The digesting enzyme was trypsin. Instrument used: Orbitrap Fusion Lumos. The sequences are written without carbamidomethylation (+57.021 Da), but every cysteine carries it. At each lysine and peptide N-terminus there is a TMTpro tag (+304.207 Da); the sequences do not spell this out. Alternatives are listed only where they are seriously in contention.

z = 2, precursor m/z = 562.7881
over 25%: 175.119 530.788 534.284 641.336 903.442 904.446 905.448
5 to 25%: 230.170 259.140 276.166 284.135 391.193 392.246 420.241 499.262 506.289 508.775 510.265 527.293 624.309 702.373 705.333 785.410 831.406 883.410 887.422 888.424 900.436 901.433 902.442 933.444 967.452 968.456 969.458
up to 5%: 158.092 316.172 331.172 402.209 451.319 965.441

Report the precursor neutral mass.
Result 1123.562 Da; calc: (m/z − 1.00728) × 2.

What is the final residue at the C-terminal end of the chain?
Arginine, R.

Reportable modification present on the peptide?
Yes, modified as follows: oxidation on M5.

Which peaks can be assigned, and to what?
y1 +R = 175.119; y2 +T = 276.166; y6 = 705.333; b1 +D = 420.241; b2 +N = 534.284; b4 +PA = 702.373; y1-NH3 = 158.092; y2-NH3 = 259.140; y5-CH4SO = 527.293; y6-CH4SO = 641.336; b5-CH4SO = 785.410; a1 = 392.246; a2 = 506.289; parent-CH4SO^2 = 530.788

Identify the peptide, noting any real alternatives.
DNPAM(+15.99)TR
Probability: 99%

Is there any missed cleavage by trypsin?
Missed cleavages: none.